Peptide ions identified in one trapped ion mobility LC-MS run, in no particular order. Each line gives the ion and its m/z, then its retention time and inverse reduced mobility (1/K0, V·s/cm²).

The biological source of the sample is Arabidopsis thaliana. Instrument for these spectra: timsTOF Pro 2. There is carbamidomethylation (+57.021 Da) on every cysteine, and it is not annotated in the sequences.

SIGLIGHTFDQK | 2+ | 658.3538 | 37.8 min | 0.992
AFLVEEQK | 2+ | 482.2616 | 25.6 min | 0.831
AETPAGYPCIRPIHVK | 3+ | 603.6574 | 31.7 min | 0.843
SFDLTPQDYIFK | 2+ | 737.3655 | 67.9 min | 1.011
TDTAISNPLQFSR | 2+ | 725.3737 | 45.7 min | 0.987
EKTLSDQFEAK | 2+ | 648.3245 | 17.6 min | 0.948
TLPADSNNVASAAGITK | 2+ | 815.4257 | 29.9 min | 1.058
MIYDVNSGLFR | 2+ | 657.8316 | 55.1 min | 0.953
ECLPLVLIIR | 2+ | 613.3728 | 74.9 min | 0.931
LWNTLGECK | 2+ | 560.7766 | 31.1 min | 0.879
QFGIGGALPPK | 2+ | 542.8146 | 40.8 min | 0.842
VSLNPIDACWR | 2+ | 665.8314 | 52.6 min | 0.952
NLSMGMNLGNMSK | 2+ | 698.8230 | 46.0 min | 0.976
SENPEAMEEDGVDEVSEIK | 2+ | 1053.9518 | 43.5 min | 1.180
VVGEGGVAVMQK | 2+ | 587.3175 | 22.3 min | 0.914
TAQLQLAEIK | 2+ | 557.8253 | 38.0 min | 0.889
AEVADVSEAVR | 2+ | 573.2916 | 21.8 min | 0.887
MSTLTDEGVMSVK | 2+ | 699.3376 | 37.3 min | 0.986
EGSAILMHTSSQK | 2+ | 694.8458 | 16.8 min | 0.995
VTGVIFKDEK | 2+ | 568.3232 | 21.6 min | 0.930
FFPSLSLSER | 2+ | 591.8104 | 58.7 min | 0.912
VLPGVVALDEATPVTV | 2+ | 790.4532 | 73.5 min | 1.031
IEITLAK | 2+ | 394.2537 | 32.9 min | 0.770
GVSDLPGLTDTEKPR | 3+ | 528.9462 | 32.3 min | 0.854
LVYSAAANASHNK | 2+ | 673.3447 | 13.4 min | 1.038
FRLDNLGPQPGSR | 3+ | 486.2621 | 33.6 min | 0.783
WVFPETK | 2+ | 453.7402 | 40.9 min | 0.803
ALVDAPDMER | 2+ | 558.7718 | 28.3 min | 0.876
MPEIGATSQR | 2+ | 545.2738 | 19.4 min | 0.851
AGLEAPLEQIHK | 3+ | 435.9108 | 34.0 min | 0.772
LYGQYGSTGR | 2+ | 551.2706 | 14.6 min | 0.871
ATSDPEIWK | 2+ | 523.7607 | 26.0 min | 0.843
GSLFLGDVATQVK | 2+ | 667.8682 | 55.0 min | 0.989
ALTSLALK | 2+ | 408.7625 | 34.7 min | 0.778
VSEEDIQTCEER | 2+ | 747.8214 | 14.5 min | 0.969
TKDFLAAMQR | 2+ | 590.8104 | 32.5 min | 0.921
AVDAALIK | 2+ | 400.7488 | 24.9 min | 0.777
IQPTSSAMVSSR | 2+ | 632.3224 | 16.7 min | 0.927
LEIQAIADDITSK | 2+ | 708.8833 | 59.9 min | 0.981
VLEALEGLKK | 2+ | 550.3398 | 34.1 min | 0.905
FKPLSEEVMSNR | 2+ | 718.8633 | 30.0 min | 1.014
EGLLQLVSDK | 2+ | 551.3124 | 56.0 min | 0.861
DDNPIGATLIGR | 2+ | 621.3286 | 47.3 min | 0.944
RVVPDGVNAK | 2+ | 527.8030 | 13.2 min | 0.865
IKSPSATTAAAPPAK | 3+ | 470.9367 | 13.2 min | 0.820
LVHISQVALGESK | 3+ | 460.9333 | 32.6 min | 0.773
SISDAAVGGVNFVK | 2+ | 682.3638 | 43.7 min | 0.956
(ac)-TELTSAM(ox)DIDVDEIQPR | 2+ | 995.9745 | 57.7 min | 1.221
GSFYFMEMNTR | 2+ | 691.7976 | 55.9 min | 0.974
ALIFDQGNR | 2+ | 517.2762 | 31.9 min | 0.850
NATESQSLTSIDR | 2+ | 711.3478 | 20.6 min | 0.971
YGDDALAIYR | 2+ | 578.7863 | 36.2 min | 0.885
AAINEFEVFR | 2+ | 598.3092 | 54.7 min | 0.897
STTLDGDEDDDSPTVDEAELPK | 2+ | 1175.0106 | 36.1 min | 1.221
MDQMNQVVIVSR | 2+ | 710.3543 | 35.9 min | 0.984
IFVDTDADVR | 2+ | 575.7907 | 29.8 min | 0.888
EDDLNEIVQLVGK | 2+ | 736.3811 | 68.4 min | 1.016
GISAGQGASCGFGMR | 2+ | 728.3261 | 26.7 min | 0.989
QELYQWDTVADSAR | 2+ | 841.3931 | 44.4 min | 1.060
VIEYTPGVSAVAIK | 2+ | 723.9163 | 45.7 min | 0.989
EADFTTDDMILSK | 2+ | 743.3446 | 46.2 min | 1.005
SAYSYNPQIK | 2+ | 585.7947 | 20.1 min | 0.882
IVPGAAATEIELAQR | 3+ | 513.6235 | 44.3 min | 0.803
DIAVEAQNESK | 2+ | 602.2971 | 15.0 min | 0.879
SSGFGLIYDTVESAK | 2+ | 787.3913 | 64.0 min | 1.080
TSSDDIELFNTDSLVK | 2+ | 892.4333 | 62.2 min | 1.094
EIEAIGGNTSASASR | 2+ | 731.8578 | 17.5 min | 0.983